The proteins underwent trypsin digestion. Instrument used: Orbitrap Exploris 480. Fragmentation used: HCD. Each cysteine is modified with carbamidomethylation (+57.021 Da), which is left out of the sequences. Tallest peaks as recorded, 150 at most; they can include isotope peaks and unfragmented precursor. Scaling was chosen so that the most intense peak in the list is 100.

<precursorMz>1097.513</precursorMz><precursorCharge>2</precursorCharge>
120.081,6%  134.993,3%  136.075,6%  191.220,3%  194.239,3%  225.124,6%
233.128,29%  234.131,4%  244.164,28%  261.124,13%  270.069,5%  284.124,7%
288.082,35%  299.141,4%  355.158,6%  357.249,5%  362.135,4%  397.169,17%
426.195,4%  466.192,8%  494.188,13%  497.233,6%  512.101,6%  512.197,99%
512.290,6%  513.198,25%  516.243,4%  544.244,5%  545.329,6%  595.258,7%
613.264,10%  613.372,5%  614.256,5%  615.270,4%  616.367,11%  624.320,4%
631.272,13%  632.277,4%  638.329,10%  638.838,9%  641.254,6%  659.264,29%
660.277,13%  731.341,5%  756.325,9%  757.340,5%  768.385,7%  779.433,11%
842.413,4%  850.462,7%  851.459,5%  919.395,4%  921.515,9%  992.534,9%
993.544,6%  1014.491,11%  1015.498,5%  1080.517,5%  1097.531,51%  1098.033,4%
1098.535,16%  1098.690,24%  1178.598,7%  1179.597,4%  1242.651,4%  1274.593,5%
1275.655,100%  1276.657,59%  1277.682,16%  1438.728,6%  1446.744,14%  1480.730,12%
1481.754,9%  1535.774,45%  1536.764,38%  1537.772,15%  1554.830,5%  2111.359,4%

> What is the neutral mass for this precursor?
The expression (m/z − 1.00728) × 2 evaluates to 2193.011 Da.

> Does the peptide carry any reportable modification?
Yes. Modification entry: cyclisation to pyroglutamate on the N-terminus.

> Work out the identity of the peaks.
244.164 is y2, 357.249 is y3, 545.329 is y5, 616.367 is y6, 779.433 is y7, 850.462 is y8, 921.515 is y9, 992.534 is y10, 1178.598 is y12, 1275.655 is y13, 638.329 is y13(2+), 1438.728 is y14, 1535.774 is y15, 768.385 is y15(2+), 225.124 is b2, 397.169 is b4, 512.197 is b5, 659.264 is b6, 756.325 is b7, 919.395 is b8, 494.188 is b5-H2O, 641.254 is b6-H2O, 631.272 is a6, 233.128 is internal PY-CO, 261.124 is internal PY, 284.124 is internal PGE, 288.082 is internal GDD, 355.158 is internal PGEA, 426.195 is internal PGEAA, 497.233 is internal PGEAAA, 120.081 is imm. F, 136.075 is imm. Y, 234.131 is internal PY-CO+i, 513.198 is b5+i, 632.277 is a6+i, 851.459 is y8+i, 993.544 is y10+i, 1179.597 is y12+i, 1276.657 is y13+i, 1536.764 is y15+i, 1537.772 is y15+2i

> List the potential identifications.
- [Gln->pyro-Glu]-QLGDDFPYPGEAAAYATSLPK (strong, 90%)

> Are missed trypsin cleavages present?
No site was missed.